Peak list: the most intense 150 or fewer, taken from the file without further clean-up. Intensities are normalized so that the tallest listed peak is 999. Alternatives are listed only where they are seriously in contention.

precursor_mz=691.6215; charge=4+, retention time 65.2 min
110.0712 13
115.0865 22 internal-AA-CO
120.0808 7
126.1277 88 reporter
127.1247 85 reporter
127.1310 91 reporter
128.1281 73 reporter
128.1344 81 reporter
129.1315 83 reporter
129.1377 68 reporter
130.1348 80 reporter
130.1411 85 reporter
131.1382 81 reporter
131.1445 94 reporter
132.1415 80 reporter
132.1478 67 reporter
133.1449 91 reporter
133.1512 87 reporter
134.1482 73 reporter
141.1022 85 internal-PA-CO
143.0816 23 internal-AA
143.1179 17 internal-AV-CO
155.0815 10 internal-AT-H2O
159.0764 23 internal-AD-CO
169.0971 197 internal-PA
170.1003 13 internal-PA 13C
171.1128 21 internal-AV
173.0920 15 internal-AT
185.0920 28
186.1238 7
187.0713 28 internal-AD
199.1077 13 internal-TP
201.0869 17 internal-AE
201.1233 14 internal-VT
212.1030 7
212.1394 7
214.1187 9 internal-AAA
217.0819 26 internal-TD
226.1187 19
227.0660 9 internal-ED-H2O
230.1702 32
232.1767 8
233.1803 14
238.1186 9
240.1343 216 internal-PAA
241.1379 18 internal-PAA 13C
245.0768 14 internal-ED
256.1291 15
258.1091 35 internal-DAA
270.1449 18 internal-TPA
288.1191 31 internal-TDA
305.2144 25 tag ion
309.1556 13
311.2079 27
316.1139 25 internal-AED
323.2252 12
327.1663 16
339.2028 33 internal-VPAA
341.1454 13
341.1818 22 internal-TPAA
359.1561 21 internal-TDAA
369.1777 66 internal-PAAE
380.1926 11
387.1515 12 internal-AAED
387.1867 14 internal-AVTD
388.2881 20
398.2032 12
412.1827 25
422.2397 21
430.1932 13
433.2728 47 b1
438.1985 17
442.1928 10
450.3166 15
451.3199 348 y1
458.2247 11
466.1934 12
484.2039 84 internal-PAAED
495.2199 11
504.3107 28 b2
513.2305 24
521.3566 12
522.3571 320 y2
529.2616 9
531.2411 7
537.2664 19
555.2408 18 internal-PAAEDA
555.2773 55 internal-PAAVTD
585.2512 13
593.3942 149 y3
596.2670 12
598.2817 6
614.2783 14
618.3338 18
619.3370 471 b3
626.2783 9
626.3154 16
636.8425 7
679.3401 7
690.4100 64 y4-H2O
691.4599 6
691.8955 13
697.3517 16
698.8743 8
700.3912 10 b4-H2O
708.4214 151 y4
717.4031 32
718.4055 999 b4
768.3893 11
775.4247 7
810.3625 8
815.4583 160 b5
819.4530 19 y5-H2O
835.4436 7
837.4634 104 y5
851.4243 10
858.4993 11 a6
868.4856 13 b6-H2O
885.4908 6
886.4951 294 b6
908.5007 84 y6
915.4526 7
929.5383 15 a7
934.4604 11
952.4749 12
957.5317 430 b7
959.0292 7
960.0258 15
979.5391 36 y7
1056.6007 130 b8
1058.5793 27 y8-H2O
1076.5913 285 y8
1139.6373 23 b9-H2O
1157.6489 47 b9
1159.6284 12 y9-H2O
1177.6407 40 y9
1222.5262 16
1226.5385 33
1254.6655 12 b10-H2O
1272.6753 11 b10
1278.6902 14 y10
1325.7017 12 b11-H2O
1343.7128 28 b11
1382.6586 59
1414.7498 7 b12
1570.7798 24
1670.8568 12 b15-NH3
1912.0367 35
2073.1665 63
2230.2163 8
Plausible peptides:
1) (tmtpro)-QADVPAAVTDAAATTPAAEDAAK(tmtpro) (high)
PTMs: a TMTpro tag on the N-terminus and a TMTpro tag on K23
Formula: C106[13C]14H197N27[15N]4O42
Calculated mass: 2762.4583 Da
Mass error: -0.5 ppm
Bonds covered: 22 of 22
Protein's organism: Rattus norvegicus
Neutral mass: 2762.457 Da

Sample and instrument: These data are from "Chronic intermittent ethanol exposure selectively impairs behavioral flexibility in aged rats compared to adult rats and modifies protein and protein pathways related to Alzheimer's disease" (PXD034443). The specimen is from Rattus norvegicus. The sample: material: hippocampus; time: young adult (8 weeks old at start); tmt mix: ethanol gavage and water gavage rats; fraction: 13. Proteins were proteolysed with trypsin. Acquisition instrument: Q Exactive HF.